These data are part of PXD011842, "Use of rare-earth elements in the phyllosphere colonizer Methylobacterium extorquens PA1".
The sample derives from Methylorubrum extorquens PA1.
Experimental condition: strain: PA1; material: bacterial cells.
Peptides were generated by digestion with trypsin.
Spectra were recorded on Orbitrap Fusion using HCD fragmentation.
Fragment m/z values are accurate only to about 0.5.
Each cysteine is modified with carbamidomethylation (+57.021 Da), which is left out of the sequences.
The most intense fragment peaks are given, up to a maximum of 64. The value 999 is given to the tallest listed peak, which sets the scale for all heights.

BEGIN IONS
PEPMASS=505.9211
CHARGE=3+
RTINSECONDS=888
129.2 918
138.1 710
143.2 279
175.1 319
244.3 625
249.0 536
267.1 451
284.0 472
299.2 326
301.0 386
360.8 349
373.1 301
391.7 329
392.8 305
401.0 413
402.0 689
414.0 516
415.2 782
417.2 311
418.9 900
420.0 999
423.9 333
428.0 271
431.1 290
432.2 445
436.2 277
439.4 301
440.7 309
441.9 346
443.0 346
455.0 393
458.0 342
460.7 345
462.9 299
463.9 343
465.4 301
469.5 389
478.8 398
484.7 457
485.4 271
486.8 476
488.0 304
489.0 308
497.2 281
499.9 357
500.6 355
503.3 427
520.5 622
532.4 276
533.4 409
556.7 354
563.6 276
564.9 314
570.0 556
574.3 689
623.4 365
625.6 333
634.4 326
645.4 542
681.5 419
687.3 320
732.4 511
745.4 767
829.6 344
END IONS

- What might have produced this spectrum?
  AM[+15.9949]GKPGEPSAAASTPK
How sure: 95%

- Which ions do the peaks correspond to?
  244.3 -> y2+, 415.2 -> y9++, 432.2 -> y4+, 436.2 -> b9++, 462.9 -> b10-H2O++, 485.4 -> y5-H2O+, 503.3 -> y5+, 556.7 -> y12++, 574.3 -> y6+, 645.4 -> y7+, 687.3 -> b7+, 732.4 -> y8+, 829.6 -> y9+

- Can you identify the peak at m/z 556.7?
  The ion y12++ gives the peak at m/z 556.7; it corresponds to the last 12 residues (PGEPSAAASTPK), charge 2+.

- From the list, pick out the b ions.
  b7 and b9.